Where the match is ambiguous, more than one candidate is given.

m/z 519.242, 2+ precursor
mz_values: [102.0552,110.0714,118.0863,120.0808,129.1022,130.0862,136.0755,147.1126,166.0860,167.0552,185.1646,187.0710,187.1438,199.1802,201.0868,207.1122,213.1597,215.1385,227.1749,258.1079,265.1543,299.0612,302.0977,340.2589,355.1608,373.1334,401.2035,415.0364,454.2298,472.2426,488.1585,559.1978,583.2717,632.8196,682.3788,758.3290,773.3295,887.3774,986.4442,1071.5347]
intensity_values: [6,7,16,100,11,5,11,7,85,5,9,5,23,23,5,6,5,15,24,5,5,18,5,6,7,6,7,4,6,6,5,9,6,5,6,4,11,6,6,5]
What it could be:
  TLADAEGDVF (prob. 99%)
Modifications: none | Formula: C45H68N10O18 | Theoretical neutral mass: 1036.4713 Da | Explained intensity: 59% | Bonds covered: 5 of 9 | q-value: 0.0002 | Source protein: Methylmalonate-semialdehyde/malonate-semialdehyde dehydrogenase [acylating], mitochondrial (ALDH6A1, Q02252) | Taxon: Homo sapiens
Matched peaks: 102.0552: imm. E, 120.0808: imm. F, 166.0860: y1, 187.0710: internal AD, 187.1438: a2, 201.0868: internal AE, 215.1385: b2, 258.1079: internal ADA, 265.1543: y2, 302.0977: internal EGD, 373.1334: internal DAEG, 401.2035: b4, 454.2298: b5-H2O, 472.2426: b5, 583.2717: b6-H2O, 773.3295: b8

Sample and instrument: Sample organism: Homo sapiens. Conditions of this sample: material: brain; extract: sarkosyl-insoluble fraction; method: label-free LC-MS/MS, Q Exactive Plus. Protease for the digest: trypsin. Fragmentation used: HCD.